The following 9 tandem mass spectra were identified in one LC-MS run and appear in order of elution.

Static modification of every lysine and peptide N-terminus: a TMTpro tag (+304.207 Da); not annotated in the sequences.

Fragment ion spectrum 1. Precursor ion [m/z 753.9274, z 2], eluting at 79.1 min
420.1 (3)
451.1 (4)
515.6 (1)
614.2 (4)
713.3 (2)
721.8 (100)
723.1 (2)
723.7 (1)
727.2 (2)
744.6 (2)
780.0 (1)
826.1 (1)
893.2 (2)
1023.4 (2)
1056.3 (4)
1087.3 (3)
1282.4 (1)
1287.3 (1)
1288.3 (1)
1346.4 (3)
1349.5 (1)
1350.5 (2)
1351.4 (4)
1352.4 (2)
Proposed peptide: DNM[Oxidation]VLYK (confidence 90%)
Elemental formula: C55[13C]14H113N11[15N]4O19S | Share of listed intensity explained: 16%
Identified fragments: {"b1+": 420.1, "y1+": 451.1, "y2+": 614.2, "y3+": 727.2, "precursor-H2O++": 744.6, "b5+": 893.2, "b6+": 1056.3, "y6+": 1087.3}

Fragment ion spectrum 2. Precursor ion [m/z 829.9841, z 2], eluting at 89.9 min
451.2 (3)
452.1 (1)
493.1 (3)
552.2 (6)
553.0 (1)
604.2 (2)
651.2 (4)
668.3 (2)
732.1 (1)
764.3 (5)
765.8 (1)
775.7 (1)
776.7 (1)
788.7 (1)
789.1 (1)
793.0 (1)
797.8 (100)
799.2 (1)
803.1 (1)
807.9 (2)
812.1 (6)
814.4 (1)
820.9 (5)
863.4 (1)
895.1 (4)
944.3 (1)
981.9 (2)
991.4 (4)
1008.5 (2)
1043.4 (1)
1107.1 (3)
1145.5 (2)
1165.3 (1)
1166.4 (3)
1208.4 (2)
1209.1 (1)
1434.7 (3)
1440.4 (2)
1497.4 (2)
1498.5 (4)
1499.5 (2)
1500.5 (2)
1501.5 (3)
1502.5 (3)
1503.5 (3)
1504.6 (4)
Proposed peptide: M[Oxidation]TDGAVLVTK (confidence 99%)
Elemental formula: C60[13C]14H129N13[15N]4O22S | Share of listed intensity explained: 17%
Identified fragments: {"y1+": 451.2, "y2+": 552.2, "y3+": 651.2, "b3+": 668.3, "y4+": 764.3, "precursor-H2O++": 820.9, "b6+": 895.1, "y7+": 991.4, "b7+": 1008.5}

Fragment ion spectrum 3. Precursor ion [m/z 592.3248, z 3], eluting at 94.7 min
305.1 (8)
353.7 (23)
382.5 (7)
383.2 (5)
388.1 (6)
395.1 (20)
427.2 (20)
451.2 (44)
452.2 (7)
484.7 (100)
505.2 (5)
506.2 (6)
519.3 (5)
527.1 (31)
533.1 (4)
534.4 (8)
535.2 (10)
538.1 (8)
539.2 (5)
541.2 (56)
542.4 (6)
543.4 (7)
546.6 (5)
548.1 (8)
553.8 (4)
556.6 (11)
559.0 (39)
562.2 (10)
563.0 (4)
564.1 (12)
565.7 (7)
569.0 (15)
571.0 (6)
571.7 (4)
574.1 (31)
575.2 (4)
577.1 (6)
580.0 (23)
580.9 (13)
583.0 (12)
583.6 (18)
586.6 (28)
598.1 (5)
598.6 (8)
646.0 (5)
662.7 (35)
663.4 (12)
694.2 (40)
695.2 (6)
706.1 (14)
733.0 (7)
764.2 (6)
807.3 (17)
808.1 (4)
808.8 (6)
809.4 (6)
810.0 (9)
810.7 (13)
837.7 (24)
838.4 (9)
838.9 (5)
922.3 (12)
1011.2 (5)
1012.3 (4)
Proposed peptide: TYHFDINEK (confidence 99%)
Elemental formula: C69[13C]14H125N15[15N]4O23 | Share of listed intensity explained: 52%
Identified fragments: {"b3++": 353.7, "y4-H2O++": 395.1, "b4++": 427.2, "y1+": 451.2, "y1+ isotope": 452.2, "b5++": 484.7, "y6++": 535.2, "b6++ or a2+": 541.2, "y2-H2O+": 562.2, "y2-H2O+ isotope": 563.0, "b2+": 569.0, "y2+": 580.0, "b7++": 598.1, "b8++": 662.7, "y3+": 694.2, "y3+ isotope": 695.2, "b3+": 706.1, "y4+": 807.3, "y4+ isotope": 808.1, "y5+": 922.3}

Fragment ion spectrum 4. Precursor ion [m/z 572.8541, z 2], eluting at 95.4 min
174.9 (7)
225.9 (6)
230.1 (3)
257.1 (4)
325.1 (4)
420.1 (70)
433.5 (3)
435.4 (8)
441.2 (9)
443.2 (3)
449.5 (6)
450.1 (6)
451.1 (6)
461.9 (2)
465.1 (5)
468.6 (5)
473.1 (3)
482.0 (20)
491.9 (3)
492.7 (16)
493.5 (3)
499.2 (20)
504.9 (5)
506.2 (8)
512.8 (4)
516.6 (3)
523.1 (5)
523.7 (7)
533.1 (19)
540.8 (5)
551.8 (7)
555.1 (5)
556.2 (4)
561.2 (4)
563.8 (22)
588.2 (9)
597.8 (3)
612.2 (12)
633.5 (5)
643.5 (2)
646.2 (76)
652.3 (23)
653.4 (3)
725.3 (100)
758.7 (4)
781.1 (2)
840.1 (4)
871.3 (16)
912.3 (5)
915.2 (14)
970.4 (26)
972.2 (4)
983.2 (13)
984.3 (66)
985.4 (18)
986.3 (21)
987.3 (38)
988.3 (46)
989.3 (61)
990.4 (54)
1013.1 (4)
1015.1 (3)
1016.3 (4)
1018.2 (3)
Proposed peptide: DILPQVR (confidence 95%)
Elemental formula: C45[13C]7H90N12[15N]2O14 | Share of listed intensity explained: 41%
Identified fragments: {"y1+": 174.9, "b1+": 420.1, "y4-NH3+": 482.0, "y4+": 499.2, "b2+": 533.1, "precursor-H2O++": 563.8, "y5+": 612.2, "b3+": 646.2, "y6+": 725.3, "b5+": 871.3, "b6+": 970.4}

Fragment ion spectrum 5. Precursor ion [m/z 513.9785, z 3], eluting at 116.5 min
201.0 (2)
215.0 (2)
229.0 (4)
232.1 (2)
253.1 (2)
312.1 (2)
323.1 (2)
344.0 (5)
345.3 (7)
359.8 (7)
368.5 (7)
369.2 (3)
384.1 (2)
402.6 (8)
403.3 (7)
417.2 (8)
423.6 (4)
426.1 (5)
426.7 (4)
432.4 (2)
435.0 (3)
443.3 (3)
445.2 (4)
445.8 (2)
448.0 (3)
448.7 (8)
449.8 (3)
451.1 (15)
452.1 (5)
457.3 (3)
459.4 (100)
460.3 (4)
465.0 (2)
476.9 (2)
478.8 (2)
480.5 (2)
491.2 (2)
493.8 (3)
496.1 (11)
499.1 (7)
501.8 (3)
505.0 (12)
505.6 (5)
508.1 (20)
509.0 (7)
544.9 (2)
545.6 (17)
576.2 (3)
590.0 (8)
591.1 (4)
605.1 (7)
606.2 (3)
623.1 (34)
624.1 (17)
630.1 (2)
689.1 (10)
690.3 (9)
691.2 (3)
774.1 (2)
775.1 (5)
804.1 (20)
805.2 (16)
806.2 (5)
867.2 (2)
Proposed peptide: ATLVDIDGK (confidence 99%)
Elemental formula: C56[13C]14H120N12[15N]4O21 | Share of listed intensity explained: 59%
Identified fragments: {"y4++": 368.5, "b5++": 402.6, "y5-H2O++": 417.2, "y5++": 426.1, "y1+": 451.1, "y1+ isotope": 452.1, "b6++": 459.4, "y2+": 508.1, "y2+ isotope": 509.0, "b8++": 545.6, "y3-H2O+": 605.1, "y3-H2O+ isotope": 606.2, "y3+": 623.1, "y3+ isotope": 624.1, "b4+": 689.1, "b5+": 804.1}

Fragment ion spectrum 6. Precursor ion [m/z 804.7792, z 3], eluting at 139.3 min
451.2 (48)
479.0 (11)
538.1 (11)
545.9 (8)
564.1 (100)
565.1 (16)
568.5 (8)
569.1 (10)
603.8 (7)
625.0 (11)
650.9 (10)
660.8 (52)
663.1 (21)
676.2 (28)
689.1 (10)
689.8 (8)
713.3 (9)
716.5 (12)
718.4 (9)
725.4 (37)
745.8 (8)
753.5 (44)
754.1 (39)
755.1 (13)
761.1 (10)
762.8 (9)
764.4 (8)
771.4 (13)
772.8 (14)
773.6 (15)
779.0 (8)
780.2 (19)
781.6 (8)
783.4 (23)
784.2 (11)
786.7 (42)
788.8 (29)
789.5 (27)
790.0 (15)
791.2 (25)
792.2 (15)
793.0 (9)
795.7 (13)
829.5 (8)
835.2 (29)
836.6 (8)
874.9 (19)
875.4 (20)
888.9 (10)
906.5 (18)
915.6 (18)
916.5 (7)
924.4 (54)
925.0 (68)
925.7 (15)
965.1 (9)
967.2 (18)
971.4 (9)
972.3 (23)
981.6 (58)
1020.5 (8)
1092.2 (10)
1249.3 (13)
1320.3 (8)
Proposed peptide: GELSQGM[Oxidation]ILAGEADGVLK (confidence 90%)
Elemental formula: C92[13C]14H180N22[15N]4O34S | Share of listed intensity explained: 44%
Identified fragments: {"y1+": 451.2, "y2-H2O+": 545.9, "y2+": 564.1, "y2+ isotope": 565.1, "b9++": 625.0, "b10++": 660.8, "y3+": 663.1, "b11++": 689.1, "b12++": 753.5, "b13++": 789.5, "y5+": 835.2, "b15++": 875.4, "y6+": 906.5, "b16++": 925.0, "b17++": 981.6, "y8+": 1092.2, "b9+": 1249.3, "b10+": 1320.3}

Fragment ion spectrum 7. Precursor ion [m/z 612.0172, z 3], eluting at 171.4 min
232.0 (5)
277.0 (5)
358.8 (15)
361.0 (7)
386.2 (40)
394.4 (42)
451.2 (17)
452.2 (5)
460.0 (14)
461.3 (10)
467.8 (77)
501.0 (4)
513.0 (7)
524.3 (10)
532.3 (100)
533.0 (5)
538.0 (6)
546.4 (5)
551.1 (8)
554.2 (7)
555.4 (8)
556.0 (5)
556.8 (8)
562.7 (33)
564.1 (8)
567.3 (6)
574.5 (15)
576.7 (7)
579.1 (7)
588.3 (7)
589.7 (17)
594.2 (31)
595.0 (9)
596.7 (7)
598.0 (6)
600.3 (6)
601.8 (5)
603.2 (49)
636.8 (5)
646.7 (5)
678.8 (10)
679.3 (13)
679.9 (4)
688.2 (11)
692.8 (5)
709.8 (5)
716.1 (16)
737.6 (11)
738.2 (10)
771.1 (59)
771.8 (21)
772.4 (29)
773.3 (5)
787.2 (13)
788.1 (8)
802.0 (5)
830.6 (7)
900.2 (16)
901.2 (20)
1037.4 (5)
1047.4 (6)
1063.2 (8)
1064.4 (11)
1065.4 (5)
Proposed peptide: LGIQAFEPTLVEGR (confidence 99%)
Elemental formula: C77[13C]7H137N19[15N]2O24 | Share of listed intensity explained: 46%
Identified fragments: {"y2+": 232.0, "b4++": 358.8, "y3+": 361.0, "y7++": 386.2, "y4+": 460.0, "b6++": 467.8, "y9++": 524.3, "b7++": 532.3, "y5-NH3+": 556.0, "b3+": 588.3, "b10-H2O++": 678.8, "a4+ or b10++": 688.2, "b4+": 716.1, "b11++": 737.6, "y7+": 771.1, "b5+": 787.2, "b5+ isotope": 788.1, "y8+": 900.2, "y9+": 1047.4}

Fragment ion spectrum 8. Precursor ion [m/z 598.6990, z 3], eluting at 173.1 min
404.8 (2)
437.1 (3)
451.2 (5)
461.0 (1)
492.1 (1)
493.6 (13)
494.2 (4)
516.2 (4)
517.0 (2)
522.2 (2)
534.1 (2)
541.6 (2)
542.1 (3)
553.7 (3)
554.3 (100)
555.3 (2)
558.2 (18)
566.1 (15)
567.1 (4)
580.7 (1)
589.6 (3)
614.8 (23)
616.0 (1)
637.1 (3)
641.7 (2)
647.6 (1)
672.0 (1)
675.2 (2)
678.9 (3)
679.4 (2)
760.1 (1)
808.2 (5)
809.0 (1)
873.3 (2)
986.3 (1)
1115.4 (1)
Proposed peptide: LVGADLIEIKD (confidence 90%)
Elemental formula: C69[13C]14H142N14[15N]4O24 | Share of listed intensity explained: 77%
Identified fragments: {"b6++": 437.1, "b7++": 493.6, "b10+++": 554.3, "b8++": 558.2, "y2+": 566.1, "y2+ isotope": 567.1, "b9++": 614.8, "y3+": 679.4, "y4+": 808.2, "y4+ isotope": 809.0, "b6+": 873.3, "b8+": 1115.4}

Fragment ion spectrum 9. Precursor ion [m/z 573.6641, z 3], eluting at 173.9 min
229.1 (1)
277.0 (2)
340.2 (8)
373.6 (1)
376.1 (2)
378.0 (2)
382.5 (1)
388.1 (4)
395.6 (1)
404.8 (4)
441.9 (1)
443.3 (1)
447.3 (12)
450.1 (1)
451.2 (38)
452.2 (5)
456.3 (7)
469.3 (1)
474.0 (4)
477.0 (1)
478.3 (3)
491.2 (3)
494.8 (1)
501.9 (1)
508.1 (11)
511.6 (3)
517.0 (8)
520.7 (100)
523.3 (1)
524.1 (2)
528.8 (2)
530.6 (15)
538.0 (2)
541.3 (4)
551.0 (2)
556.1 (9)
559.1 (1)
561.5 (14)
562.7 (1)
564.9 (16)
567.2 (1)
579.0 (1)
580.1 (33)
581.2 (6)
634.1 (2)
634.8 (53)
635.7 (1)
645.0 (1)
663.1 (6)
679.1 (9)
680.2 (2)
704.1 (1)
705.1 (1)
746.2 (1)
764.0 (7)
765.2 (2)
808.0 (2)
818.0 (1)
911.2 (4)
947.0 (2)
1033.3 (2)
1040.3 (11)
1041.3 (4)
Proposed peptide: TGTVTFEVEK (confidence 99%)
Elemental formula: C65[13C]14H129N13[15N]4O24 | Share of listed intensity explained: 74%
Identified fragments: {"y3++": 340.2, "a1+": 378.0, "y4++": 404.8, "b6-H2O++": 447.3, "y1+": 451.2, "y1+ isotope": 452.2, "b6++": 456.3, "y5++": 478.3, "b7-H2O++": 511.6, "b7++": 520.7, "b8-H2O++ or b8-NH3++": 561.5, "y2+": 580.1, "y2+ isotope": 581.2, "b9++": 634.8, "b4+": 663.1, "y3+": 679.1, "y3+ isotope": 680.2, "b5+": 764.0, "b5+ isotope": 765.2, "b6+": 911.2, "b7+": 1040.3, "b7+ isotope": 1041.3}

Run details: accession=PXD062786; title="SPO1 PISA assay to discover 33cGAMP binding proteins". Organism of origin: Bacillus phage SPO1. Recorded for this sample: material: phage-infected cell lysate; extract: soluble protein after heat treatment (PISA); multiplexed conditions: buffer control, 3′3′-cGAMP 200 µM, 3′3′-cGG 200 µM; heat gradient 48–58 °C. The proteins were cleaved with trypsin. Fragment spectra were generated by CID and measured on Orbitrap Eclipse. The fragment scans are low resolution (about ±0.5 m/z).